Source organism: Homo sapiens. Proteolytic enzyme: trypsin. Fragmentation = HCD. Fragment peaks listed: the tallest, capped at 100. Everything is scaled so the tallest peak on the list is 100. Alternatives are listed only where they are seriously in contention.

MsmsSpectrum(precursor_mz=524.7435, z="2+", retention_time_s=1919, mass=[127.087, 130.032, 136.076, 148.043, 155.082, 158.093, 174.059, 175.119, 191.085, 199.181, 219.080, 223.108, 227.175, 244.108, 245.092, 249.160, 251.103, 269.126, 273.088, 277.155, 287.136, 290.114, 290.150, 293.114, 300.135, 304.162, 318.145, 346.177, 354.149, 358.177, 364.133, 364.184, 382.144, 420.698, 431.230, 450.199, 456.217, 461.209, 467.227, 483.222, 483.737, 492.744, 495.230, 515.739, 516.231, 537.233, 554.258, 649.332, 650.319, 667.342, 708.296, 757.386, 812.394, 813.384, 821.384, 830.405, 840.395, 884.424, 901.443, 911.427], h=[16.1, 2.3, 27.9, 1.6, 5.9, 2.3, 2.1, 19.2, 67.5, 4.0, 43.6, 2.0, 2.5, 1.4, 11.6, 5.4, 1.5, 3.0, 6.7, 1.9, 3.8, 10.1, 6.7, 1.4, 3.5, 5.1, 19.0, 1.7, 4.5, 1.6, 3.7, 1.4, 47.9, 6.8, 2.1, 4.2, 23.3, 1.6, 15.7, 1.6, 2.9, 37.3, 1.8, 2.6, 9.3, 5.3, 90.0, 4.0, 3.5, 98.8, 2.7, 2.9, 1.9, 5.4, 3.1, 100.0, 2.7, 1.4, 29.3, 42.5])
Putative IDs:
1) M(ox)AYLSYER (prob. 99%)
Mods: oxidation on M1; Calculated mass: 1047.4695 Da; Precursor mass error: +2.8 ppm; Matched intensity: 81%; Backbone bonds with an ion: 7 of 7; Observed mass: 1047.472 Da; Residues whose order the peaks leave open: none
Identified fragments: 175.12 -> y(1) | 304.16 -> y(2) | 467.23 -> y(3) | 554.26 -> y(4) | 667.34 -> y(5) | 830.41 -> y(6) | 901.44 -> y(7) | 219.08 -> b(2) | 382.14 -> b(3) | 495.23 -> b(4) | 158.09 -> y(1)-NH3 | 287.14 -> y(2)-NH3 | 450.20 -> y(3)-NH3 | 537.23 -> y(4)-NH3 | 649.33 -> y(5)-H2O | 650.32 -> y(5)-NH3 | 812.39 -> y(6)-H2O | 813.38 -> y(6)-NH3 | 884.42 -> y(7)-NH3 | 155.08 -> b(2)-CH4SO | 318.15 -> b(3)-CH4SO | 364.13 -> b(3)-H2O | 431.23 -> b(4)-CH4SO | 191.09 -> a(2) | 354.15 -> a(3) | 492.74 -> precursor-CH4SO++ | 515.74 -> precursor-H2O++ | 516.23 -> precursor-NH3++ | 223.11 -> SY-CO internal | 249.16 -> YL-CO internal | 251.10 -> SY internal | 277.16 -> YL internal | 293.11 -> YE internal | 346.18 -> YLS-H2O internal | 364.18 -> YLS internal | 136.08 -> Y immonium